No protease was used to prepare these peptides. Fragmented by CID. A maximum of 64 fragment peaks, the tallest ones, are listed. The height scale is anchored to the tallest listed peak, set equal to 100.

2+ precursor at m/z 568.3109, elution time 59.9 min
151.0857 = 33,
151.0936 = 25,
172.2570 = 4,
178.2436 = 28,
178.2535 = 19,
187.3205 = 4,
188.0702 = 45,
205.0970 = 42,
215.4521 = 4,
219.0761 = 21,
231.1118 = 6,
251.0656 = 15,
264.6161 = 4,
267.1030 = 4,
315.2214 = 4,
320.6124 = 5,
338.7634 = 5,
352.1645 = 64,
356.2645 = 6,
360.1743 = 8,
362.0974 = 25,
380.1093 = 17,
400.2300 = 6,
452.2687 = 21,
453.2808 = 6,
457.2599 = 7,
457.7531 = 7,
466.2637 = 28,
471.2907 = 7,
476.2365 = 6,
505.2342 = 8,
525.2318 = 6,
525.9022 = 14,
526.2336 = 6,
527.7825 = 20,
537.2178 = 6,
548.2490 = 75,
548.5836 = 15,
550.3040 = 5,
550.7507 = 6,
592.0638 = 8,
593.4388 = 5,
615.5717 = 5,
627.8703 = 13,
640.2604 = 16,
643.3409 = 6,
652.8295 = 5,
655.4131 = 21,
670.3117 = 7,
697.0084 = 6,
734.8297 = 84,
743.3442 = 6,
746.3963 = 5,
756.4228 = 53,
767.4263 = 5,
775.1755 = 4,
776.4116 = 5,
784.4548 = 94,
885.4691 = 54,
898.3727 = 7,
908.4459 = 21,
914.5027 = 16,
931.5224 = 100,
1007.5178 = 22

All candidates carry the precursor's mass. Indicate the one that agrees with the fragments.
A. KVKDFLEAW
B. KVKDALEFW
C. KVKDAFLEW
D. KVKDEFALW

The answer is B. Match counts for b and y ions: 7 for A, 10 for B, 7 for C and 7 for D.

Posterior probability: 99%
Explained peaks: 205.10: y_1+, 352.16: y_2+, 356.26: b_3+, 453.28: b_4-H2O+, 457.26: b_8-H2O++, 457.75: b_8-NH3++, 466.26: b_8++, 471.29: b_4+, 655.41: b_6+, 767.43: b_7-NH3+, 784.45: b_7+, 908.45: y_7+, 914.50: b_8-NH3+, 931.52: b_8+, 1007.52: y_8+